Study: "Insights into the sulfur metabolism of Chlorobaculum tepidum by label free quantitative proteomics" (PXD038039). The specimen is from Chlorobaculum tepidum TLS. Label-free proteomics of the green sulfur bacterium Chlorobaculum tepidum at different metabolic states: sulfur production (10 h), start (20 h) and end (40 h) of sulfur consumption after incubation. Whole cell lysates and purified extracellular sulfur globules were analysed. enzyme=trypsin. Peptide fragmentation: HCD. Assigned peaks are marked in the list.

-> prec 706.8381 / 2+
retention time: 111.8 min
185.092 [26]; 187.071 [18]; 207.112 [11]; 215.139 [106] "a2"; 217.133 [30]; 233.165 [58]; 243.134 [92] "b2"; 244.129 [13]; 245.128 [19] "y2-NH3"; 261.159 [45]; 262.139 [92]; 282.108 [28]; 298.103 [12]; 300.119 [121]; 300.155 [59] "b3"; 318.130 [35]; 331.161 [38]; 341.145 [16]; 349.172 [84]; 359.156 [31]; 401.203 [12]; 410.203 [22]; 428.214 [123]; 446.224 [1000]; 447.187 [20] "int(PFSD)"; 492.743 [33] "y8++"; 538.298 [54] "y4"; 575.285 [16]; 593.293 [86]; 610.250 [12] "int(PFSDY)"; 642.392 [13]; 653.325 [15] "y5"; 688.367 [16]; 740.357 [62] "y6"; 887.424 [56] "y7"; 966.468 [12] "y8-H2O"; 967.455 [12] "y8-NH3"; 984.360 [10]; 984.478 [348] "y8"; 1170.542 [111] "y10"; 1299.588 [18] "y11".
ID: LEGEPFSDYISR, firm
Modified residues: none; Elemental formula: C63H93N15O22; Precursor mass error: -0.2 ppm; Intensity explained: 35%; Species: Chlorobaculum tepidum; Neutral mass: 1411.662 Da; Residues whose order the peaks leave open: Y9-R12